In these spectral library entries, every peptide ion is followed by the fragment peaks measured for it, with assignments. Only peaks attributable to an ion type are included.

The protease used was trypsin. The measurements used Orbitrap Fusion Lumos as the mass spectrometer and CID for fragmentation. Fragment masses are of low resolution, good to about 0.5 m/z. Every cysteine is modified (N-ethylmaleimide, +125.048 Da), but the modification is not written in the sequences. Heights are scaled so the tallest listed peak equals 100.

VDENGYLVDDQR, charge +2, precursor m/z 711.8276
```
303.10; 25 = y2
418.17; 12 = y3
458.12; 10 = b4
497.98; 12 = b5-17
533.15; 97 = y4
632.08; 99 = y5
633.10; 16 = y5+i
660.97; 14 = b6-17
677.90; 14 = b6
702.76; 50 = parent-18^2
745.14; 100 = y6
774.05; 38 = b7-17
791.09; 19 = b7
872.28; 13 = b8-18
873.19; 34 = b8-17
890.17; 38 = b8
908.22; 26 = y7
1079.31; 11 = y9
1120.32; 24 = b10
```
Confidence in the match: 99%

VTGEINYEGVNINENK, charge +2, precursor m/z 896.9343
```
504.06; 50 = y4
614.16; 20 = b6
617.04; 24 = y5
731.10; 100 = y6
732.08; 18 = y6+i
777.14; 21 = b7
887.45; 86 = y8
1016.33; 67 = y9
1044.33; 16 = b10-18
1045.33; 17 = b10-17
1062.27; 48 = b10
1179.50; 63 = y10
1272.35; 16 = b12-17
1276.52; 18 = y11-17
1289.42; 35 = b12
1293.50; 95 = y11
1403.57; 18 = b13
1532.47; 17 = b14
1575.57; 29 = y14-17
1646.63; 40 = b15
```
Confidence in the match: 99%

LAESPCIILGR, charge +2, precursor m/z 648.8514
```
232.16; 11 = y2
314.02; 12 = b3
345.12; 22 = y3
401.07; 22 = b4
458.11; 15 = y4
556.62; 43 = y9^2
592.41; 13 = y10^2
639.58; 61 = parent-18^2
799.11; 13 = y6
839.12; 17 = b7
896.28; 100 = y7
952.50; 9 = b8
983.32; 71 = y8
1065.47; 19 = b9
1112.43; 42 = y9
```
Confidence in the match: 99%

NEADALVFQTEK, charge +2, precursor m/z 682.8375
```
226.08; 4 = b2-18
244.17; 11 = b2
315.06; 8 = b3
377.22; 22 = y3
430.04; 11 = b4
484.14; 6 = b5-17
501.05; 13 = b5
505.19; 22 = y4
561.23; 6 = y10^2
586.10; 5 = a6
597.04; 45 = b6-17
614.03; 30 = b6
652.06; 100 = y5
653.08; 5 = y5+i
673.75; 46 = parent-18^2
713.12; 43 = b7
751.23; 81 = y6
843.14; 10 = b8-17
860.11; 10 = b8
864.28; 44 = y7
935.29; 25 = y8
971.16; 4 = b9-17
988.29; 14 = b9
1050.36; 36 = y9
1089.32; 6 = b10
1121.55; 54 = y10
1218.41; 10 = b11
```
Confidence in the match: 99%

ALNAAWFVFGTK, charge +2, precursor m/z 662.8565
```
369.95; 14 = b4
413.14; 14 = a5
424.18; 15 = b5-17
441.17; 25 = b5
452.06; 26 = y4
551.18; 20 = y5
570.80; 29 = y10^2
626.97; 49 = b6 or y11^2
653.82; 73 = parent-18^2
698.26; 48 = y6
757.22; 22 = b7-17
774.37; 23 = b7
856.29; 25 = b8-17
873.19; 22 = b8
884.08; 100 = y7
955.27; 38 = y8
1003.31; 12 = b9-17
1026.45; 26 = y9
1140.60; 17 = y10
1178.48; 19 = b11
```
Confidence in the match: 99%

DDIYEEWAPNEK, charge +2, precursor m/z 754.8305
```
487.13; 100 = y4
488.12; 9 = y4+i
507.01; 8 = b4
558.05; 48 = y5
559.11; 6 = y5+i
635.97; 9 = b5
744.17; 12 = y6
745.84; 14 = parent-18^2
765.12; 11 = b6
873.46; 10 = y7
933.20; 8 = b7-18
951.17; 37 = b7
1002.27; 21 = y8
1004.17; 23 = b8-18
1005.30; 5 = b8-18+i
1022.38; 75 = b8
1165.25; 21 = y9
1362.55; 11 = b11
```
Confidence in the match: 99%